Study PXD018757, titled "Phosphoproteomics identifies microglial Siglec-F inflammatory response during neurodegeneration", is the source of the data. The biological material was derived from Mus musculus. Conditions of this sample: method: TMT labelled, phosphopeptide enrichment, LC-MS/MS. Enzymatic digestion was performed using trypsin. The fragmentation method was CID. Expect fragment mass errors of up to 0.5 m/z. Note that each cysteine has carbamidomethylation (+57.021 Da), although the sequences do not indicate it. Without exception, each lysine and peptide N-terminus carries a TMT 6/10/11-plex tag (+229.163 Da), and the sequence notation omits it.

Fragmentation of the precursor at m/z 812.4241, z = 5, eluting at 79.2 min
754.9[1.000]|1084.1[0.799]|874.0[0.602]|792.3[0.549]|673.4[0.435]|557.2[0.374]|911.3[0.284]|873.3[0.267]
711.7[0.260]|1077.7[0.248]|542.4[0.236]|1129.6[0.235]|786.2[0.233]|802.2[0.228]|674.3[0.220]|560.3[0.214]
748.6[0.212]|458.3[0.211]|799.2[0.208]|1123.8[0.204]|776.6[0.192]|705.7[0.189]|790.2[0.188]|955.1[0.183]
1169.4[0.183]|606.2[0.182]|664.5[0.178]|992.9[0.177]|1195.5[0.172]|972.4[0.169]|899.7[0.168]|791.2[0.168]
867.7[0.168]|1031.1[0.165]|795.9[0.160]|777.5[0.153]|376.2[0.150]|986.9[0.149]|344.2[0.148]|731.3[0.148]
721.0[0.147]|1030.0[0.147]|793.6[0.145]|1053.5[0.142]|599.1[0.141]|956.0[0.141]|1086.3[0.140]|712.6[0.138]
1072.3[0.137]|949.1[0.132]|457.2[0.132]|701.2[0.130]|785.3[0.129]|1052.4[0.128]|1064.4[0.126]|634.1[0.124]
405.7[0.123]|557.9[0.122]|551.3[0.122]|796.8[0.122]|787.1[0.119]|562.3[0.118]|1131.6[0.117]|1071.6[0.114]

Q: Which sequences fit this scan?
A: ACVIHGTDLKDFTSEQIDEILQNHTEIVFAR
Confidence: 99%
Close rivals: none close

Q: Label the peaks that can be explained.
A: {"972.4": "y8", "664.5": "y11++", "899.7": "y15++", "1071.6": "y18++", "1195.5": "y20++", "560.3": "b3", "673.4": "b4", "405.7": "b5++", "754.9": "b16+++", "792.3": "b17+++", "376.2": "y3-NH3", "542.4": "b8++ or b3-H2O", "674.3": "b4 13C"}

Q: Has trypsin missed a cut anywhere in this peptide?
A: 1 in total, after K10.

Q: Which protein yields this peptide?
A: Sodium/potassium-transporting ATPase subunit alpha-3 (Atp1a3, Q6PIC6), residues 652 to 682.